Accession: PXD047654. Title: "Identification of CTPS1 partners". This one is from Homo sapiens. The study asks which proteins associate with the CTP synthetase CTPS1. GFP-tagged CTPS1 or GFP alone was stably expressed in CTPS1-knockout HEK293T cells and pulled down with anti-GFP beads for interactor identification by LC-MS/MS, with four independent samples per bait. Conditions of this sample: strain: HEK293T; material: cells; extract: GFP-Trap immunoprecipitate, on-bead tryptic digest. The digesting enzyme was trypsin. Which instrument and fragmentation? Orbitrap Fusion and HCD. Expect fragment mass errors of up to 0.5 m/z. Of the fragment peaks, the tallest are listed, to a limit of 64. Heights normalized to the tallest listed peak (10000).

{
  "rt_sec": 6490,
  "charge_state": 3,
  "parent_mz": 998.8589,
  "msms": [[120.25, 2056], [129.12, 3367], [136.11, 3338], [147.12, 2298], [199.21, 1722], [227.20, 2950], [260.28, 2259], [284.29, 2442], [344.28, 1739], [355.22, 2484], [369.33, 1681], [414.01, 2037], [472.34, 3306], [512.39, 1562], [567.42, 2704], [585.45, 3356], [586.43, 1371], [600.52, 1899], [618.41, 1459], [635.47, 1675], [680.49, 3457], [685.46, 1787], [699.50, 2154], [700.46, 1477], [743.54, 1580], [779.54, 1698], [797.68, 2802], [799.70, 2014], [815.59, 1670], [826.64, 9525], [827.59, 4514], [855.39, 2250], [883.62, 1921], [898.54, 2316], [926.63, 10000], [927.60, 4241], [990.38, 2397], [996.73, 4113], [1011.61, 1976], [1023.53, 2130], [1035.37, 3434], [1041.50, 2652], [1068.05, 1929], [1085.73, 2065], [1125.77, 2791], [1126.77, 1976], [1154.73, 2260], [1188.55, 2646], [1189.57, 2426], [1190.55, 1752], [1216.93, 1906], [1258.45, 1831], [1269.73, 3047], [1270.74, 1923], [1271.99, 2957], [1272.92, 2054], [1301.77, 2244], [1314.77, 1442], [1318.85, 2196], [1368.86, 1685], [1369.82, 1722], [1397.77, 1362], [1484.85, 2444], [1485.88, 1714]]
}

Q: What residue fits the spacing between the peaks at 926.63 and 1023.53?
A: The separation is 96.90, consistent with proline (P) at residue mass 97.05.

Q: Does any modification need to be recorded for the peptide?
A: No.

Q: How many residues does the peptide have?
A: Length: 26 residues.

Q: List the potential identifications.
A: FPRPVTVEPMDQLDDEEGLPEKLVIK 99%

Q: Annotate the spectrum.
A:
| m/z | ion |
|---|---|
| 926.63 | b8 |
| 826.64 | y7 |
| 827.59 | y7 13C |
| 927.60 | b8 13C |
| 996.73 | y9 |
| 680.49 | b6-H2O |
| 1035.37 | y18++ |
| 129.12 | y1-H2O |
| 472.34 | y4 |
| 1269.73 | b11 |
| 227.20 | b2-H2O |
| 797.68 | b7 |
| 1125.77 | y10 |
| 1484.85 | y13 |
| 147.12 | y1 |
| 1154.73 | b10 |
| 260.28 | y2 |
| 1318.85 | b23++ |
| 699.50 | b12++ |
| 1023.53 | b9 |
| 120.25 | imm. F |
| 414.01 | y7++ |
| 799.70 | y14++ |
| 1126.77 | y10 13C |
| 1270.74 | b11 13C |
| 600.52 | y5 |
| 685.46 | y12++ |
| 1369.82 | y12 |
| 1485.88 | y13 13C |
| 779.54 | b7-H2O |
| 635.47 | b11++ |
| 512.39 | b9++ |
| 1397.77 | b12 |

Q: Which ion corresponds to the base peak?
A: The signal at m/z 926.63 corresponds to b8, namely the first 8 residues (FPRPVTVE), charge 1+.

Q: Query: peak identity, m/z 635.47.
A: Peak at m/z 635.47, assigned b11++: the first 11 residues (FPRPVTVEPMD), charge 2+.

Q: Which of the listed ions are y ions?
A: y1, y2, y4, y5, y7, y9, y10, y12, y13, y14 and y18.